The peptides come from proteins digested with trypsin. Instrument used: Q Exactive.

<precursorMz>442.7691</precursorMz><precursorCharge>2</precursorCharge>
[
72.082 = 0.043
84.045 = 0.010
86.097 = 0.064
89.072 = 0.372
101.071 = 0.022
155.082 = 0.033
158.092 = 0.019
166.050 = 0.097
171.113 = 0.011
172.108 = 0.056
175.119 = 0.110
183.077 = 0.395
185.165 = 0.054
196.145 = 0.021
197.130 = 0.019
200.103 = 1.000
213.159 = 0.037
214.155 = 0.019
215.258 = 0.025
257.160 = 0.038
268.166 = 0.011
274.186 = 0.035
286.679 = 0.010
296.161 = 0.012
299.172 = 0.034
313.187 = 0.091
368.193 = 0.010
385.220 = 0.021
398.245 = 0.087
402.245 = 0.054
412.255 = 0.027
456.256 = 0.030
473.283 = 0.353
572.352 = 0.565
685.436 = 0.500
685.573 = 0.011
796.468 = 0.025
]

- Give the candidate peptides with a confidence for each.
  {"AQIVAQVR": 0.99}

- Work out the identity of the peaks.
  175.119 -> y1; 274.186 -> y2; 402.245 -> y3; 473.283 -> y4; 572.352 -> y5; 286.679 -> y5^2; 685.436 -> y6; 200.103 -> b2; 313.187 -> b3; 412.255 -> b4; 158.092 -> y1-NH3; 257.160 -> y2-NH3; 385.220 -> y3-NH3; 456.256 -> y4-NH3; 796.468 -> y7-NH3; 183.077 -> b2-NH3; 296.161 -> b3-NH3; 172.108 -> a2; 171.113 -> int. VA; 185.165 -> int. IV-CO; 213.159 -> int. IV; 299.172 -> int. VAQ; 72.082 -> imm V; 84.045 -> imm Q-NH3; 86.097 -> imm L/I; 101.071 -> imm Q

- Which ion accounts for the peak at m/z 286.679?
  The ion at m/z 286.679 is y5^2, corresponding to the last 5 residues (VAQVR), charge 2+.

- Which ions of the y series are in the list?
  y1, y2, y3, y4, y5 and y6.

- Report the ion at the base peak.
  Identity of m/z 200.103: b2 - the first 2 residues (AQ), charge 1+.